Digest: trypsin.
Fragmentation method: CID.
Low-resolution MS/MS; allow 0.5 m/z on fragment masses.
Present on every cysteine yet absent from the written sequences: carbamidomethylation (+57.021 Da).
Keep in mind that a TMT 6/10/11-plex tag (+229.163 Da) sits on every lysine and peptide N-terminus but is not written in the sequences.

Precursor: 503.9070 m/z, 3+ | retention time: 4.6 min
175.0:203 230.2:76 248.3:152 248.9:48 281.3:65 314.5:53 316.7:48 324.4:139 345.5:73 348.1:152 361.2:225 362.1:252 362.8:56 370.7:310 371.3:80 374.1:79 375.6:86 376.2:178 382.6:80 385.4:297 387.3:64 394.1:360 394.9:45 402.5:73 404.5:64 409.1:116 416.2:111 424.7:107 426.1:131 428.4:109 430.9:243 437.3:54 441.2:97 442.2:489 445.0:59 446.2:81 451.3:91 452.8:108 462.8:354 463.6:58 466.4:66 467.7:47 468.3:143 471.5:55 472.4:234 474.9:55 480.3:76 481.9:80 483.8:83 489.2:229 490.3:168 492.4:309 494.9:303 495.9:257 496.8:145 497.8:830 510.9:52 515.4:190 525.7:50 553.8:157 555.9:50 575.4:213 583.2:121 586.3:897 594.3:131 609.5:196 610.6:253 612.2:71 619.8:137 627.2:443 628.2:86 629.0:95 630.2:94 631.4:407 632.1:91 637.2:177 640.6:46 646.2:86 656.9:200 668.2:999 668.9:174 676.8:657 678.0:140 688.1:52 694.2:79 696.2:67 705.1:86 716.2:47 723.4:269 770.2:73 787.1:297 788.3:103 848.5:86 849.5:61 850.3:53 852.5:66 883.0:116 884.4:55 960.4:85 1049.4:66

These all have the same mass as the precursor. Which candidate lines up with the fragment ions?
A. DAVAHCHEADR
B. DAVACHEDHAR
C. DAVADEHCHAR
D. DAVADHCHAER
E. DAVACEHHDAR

Answer: A

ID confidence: secure, 99%
Labelled peaks: 668.2 -> b10^2; 586.3 -> b4; 442.2 -> b6^2; 627.2 -> y5; 394.1 -> y6^2; 462.8 -> y7^2; 723.4 -> b5; 362.1 -> b5^2; 361.2 -> y3; 575.4 -> b8^2; 175.0 -> y1; 583.2 -> y10^2; 416.2 -> b2; 628.2 -> y5 iso1; 770.2 -> y6-NH3; 510.9 -> b7^2